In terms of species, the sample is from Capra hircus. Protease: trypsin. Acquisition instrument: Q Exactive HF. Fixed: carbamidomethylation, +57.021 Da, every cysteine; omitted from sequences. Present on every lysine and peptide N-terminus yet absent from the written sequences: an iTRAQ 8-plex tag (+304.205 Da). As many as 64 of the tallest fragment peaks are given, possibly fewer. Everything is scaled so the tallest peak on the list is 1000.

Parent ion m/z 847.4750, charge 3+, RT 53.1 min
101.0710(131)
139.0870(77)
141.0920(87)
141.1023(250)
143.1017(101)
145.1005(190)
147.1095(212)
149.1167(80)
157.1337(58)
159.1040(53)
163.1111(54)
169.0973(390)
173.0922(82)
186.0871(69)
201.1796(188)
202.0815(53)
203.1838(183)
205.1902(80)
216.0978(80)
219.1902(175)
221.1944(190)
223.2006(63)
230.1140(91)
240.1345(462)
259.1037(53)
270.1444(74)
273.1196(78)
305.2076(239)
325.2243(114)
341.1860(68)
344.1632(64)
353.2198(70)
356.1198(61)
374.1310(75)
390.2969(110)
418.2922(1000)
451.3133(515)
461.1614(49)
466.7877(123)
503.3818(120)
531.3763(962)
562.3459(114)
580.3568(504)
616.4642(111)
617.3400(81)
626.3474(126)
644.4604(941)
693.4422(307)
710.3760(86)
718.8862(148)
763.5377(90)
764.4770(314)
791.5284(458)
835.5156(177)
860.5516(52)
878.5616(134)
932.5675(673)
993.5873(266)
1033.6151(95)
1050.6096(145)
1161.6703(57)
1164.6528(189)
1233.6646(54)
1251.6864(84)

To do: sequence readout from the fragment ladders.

With a charge of 3+, the precursor at m/z 847.4750 amounts to 2539.403 Da as a neutral molecule.

y series read C-terminus first; origin at water plus a proton (19.018):
y1 451.3133: +432.2955 = K(+304.21)
y2 580.3568: +129.0435 = E
y3 693.4422: +113.0854 = L/I
y4 764.4770: +71.0348 = A
y5 835.5156: +71.0386 = A
y6 932.5675: +97.0519 = P
y7 1033.6151: +101.0476 = T
y? 1161.6703: +128.0552 = possibly Q, or A + G (order not shown)
What is left from the last y ion to MH+: 1378.74 = a gap that this step does not resolve

Series: b; read from: N-terminus; start: a proton (1.007):
b1 418.2922: +417.2849 = L/I with the terminal +304.21
b2 531.3763: +113.0841 = L/I
b3 644.4604: +113.0841 = L/I
b4 791.5284: +147.0680 = F
b5 878.5616: +87.0332 = S
b6 993.5873: +115.0257 = D
b7 1050.6096: +57.0223 = G
b8 1164.6528: +114.0432 = N
b9 1251.6864: +87.0336 = S

The complement of y 1161.6703 lies 128.06 from b 1251.6864: Q

Combined: LLLFSDGNSQ{128.0552}TPAALEK. These steps give only the mass of each gap. L stands for leucine or isoleucine, which have the same mass.

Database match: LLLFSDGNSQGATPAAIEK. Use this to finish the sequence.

The gap of 128.0552 is GA, calculated 128.059.
Its calculated mass is 2539.411 Da, and the precursor gives 2539.403.

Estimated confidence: 0.99
Matched peaks: {"418.2922": "b1+", "531.3763": "b2+", "644.4604": "b3+", "932.5675": "y6+", "451.3133": "y1+", "580.3568": "y2+", "240.1345": "internal-PAA", "791.5284": "b4+", "169.0973": "internal-PA", "764.4770": "y4+", "693.4422": "y3+", "993.5873": "b6+", "141.1023": "internal-PA-CO", "1164.6528": "b8+", "835.5156": "y5+", "1050.6096": "b7+", "878.5616": "b5+", "101.0710": "immonium Q", "466.7877": "y6++", "503.3818": "a2+", "562.3459": "y2-H2O+", "616.4642": "a3+", "390.2969": "a1+", "1033.6151": "y7+", "230.1140": "internal-GAT", "763.5377": "a4+", "1251.6864": "b9+", "173.0922": "internal-AT", "216.0978": "internal-SQ", "273.1196": "internal-SQG", "374.1310": "internal-SDGN", "270.1444": "internal-ATP", "186.0871": "internal-QG", "1161.6703": "y9+", "1233.6646": "b9-H2O+", "259.1037": "internal-GNS", "202.0815": "internal-NS", "860.5516": "b5-H2O+"}